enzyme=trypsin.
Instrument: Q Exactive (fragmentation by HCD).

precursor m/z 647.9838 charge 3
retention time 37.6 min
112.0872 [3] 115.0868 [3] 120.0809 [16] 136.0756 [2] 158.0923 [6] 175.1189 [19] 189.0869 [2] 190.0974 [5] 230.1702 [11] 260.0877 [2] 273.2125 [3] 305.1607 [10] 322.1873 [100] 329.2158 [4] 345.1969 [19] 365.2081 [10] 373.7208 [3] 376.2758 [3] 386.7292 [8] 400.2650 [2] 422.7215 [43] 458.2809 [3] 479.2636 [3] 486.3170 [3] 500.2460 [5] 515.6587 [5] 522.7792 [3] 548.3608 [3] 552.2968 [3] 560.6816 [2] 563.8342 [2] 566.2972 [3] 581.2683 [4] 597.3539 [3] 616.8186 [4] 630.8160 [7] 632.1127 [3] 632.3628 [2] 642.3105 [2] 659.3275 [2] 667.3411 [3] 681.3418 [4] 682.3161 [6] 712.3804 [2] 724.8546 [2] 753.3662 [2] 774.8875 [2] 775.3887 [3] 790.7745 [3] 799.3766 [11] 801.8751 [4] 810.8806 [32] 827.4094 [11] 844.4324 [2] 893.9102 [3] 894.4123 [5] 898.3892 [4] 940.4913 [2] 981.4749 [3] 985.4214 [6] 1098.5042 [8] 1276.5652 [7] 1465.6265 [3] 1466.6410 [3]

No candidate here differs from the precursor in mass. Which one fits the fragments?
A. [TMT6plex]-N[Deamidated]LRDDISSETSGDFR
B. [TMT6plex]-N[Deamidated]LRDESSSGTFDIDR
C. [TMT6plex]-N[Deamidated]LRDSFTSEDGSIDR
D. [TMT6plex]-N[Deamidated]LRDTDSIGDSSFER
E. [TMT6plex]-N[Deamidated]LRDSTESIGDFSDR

Final answer: A, [TMT6plex]-N[Deamidated]LRDDISSETSGDFR. Matching b and y ions: 21 for A, 5 for B, 5 for C, 6 for D and 5 for E.

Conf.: 0.99
Assignments:
y1 +R 175.1189
y2 +F 322.1873
y5 +SGD 581.2683
y6 +T 682.3161
y8 +SE 898.3892
y9 +S 985.4214
y10 +I 1098.5042
y14++ 799.3766
b1 +[TMT6plex]-N[Deamidated] 345.1969
b2 +L 458.2809
b4++ +RD 365.2081
b5 +D 844.4324
b5++ 422.7215
b6++ +I 479.2636
b7++ +S 522.7792
b8++ +S 566.2972
b9++ +E 630.8160
b10++ +T 681.3418
b11++ +S 724.8546
b12++ +G 753.3662
b13++ +D 810.8806
y1-NH3 158.0923
y2-NH3 305.1607
y13-H2O 1466.6410
b3-NH3 597.3539
b4-NH3 712.3804
b5-NH3 827.4094
b6-NH3 940.4913
b13-H2O++ 801.8751
prec-NH3+++ 642.3105
int(TS) 189.0869
int(SGD) 260.0877
int(LRDD) 500.2460
Imm-R-NH3 112.0872
Imm-F 120.0809
cleaved tag 230.1702